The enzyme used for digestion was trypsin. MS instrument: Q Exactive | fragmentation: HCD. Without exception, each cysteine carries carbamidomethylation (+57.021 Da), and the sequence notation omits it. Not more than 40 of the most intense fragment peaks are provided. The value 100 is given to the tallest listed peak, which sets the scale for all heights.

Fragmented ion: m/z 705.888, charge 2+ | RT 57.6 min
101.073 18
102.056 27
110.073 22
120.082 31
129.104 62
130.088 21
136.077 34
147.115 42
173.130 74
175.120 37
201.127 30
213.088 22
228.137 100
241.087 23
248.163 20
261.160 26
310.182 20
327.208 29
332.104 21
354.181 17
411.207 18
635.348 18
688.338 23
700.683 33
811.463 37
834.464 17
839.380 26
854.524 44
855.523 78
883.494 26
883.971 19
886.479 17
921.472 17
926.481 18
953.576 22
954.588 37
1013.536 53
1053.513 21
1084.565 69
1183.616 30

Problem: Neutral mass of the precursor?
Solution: Multiplying (m/z − 1.00728) by 2 gives a neutral mass of 1409.761 Da.

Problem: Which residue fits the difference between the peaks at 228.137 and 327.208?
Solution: A difference of 99.071 is observed; it matches valine (V), residue mass 99.068.

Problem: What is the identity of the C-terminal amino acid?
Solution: Arginine (R).

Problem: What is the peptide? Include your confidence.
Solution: INVASDWSIHLR
Confidence: 0.99

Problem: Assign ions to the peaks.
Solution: immonium H 110.073, y1 175.120, b2 228.137, b3-NH3 310.182, b3 327.208, y6 811.463, y7 926.481, y8 1013.536, y9 1084.565, y10 1183.616

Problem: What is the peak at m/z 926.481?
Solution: The annotation at m/z 926.481 is y7, which stands for the last 7 residues (DWSIHLR), charge 1+.

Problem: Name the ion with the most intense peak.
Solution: It is b2 at m/z 228.137: the first 2 residues (IN), charge 1+.

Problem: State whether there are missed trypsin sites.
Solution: The peptide contains none.

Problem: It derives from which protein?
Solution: Neutral alpha-glucosidase AB (GANAB, Q14697), residues 933 to 944.